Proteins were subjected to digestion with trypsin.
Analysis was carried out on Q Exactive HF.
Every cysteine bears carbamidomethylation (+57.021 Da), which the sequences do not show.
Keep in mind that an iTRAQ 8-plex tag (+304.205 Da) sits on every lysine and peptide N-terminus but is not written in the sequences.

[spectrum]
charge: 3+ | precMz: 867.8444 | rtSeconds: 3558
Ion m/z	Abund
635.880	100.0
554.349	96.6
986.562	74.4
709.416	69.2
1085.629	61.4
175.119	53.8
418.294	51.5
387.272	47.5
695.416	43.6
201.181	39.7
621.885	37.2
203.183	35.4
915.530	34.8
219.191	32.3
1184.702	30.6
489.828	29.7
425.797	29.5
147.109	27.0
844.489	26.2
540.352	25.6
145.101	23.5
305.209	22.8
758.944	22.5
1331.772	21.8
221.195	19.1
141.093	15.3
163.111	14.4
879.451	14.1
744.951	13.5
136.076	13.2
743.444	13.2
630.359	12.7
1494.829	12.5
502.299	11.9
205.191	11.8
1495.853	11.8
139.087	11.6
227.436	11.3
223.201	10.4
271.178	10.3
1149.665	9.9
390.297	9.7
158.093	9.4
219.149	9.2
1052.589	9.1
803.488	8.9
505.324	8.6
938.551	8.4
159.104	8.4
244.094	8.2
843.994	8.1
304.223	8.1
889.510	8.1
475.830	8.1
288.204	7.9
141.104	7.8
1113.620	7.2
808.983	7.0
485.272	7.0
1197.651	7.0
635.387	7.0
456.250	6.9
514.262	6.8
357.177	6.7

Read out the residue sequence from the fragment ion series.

Precursor (3+) at m/z 867.8444: neutral mass 2600.511 Da.

y series, C-terminal residue first, counted from water plus a proton (19.018):
y1 175.119: +156.101 = R
y2 288.204: +113.085 = L/I
y3 387.272: +99.068 = V
y4 502.299: +115.027 = D
y5 630.359: +128.060 = Q
y6 743.444: +113.085 = L/I
y7 844.489: +101.045 = T
y8 915.530: +71.041 = A
y9 986.562: +71.032 = A
y10 1085.629: +99.067 = V
y11 1184.702: +99.073 = V
y12 1331.772: +147.070 = F
y13 1494.829: +163.057 = Y
What is left from the last y ion to MH+: 1106.69 = residues left unassigned

That gives [gap 1106.69]YFVVAATLQDVLR; these steps do not settle the rest. L stands for leucine or isoleucine, which have the same mass.

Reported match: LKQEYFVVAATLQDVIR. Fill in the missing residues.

Gap 1106.69 -> (+304.21)-LK(+304.21)QE (1106.691)
Its calculated mass is 2600.515 Da, and the precursor gives 2600.511.

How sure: high
Annotated peaks: {"635.880": "b5^2", "554.349": "b4^2", "986.562": "y9", "709.416": "b6^2", "1085.629": "y10", "175.119": "y1", "418.294": "b1", "387.272": "y3", "915.530": "y8", "1184.702": "y11", "489.828": "b3^2", "425.797": "b2^2", "844.489": "y7", "758.944": "b7^2", "1331.772": "y12", "136.076": "Y immonium", "743.444": "y6", "630.359": "y5", "1494.829": "y13", "502.299": "y4", "271.178": "y2-NH3", "390.297": "a1", "158.093": "y1-NH3", "244.094": "internal QD", "843.994": "b9^2", "288.204": "y2", "485.272": "y4-NH3", "357.177": "internal LQD"}